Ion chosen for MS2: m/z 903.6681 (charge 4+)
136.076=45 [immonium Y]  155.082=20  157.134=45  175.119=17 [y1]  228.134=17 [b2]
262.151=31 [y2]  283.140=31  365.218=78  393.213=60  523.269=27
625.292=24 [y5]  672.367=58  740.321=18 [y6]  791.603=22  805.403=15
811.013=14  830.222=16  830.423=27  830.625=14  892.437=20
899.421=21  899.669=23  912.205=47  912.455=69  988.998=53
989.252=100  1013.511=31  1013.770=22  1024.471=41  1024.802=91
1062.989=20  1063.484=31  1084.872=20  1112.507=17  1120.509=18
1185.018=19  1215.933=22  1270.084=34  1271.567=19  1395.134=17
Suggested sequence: LNVCVSKQPAIM[+15.9949]PGQSYGLEDGSCSYKDFSESR
Match probability: 60%
Precursor neutral mass: 3610.643 Da

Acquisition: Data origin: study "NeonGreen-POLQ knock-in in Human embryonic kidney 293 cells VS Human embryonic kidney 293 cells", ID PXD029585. Sample: Homo sapiens. The sample: strain: HEK-293T; material: nuclear extract; extract: mNeonGreen-Trap immunoprecipitation. The digestion used trypsin. Fragmentation: HCD; instrument: Orbitrap Exploris 480.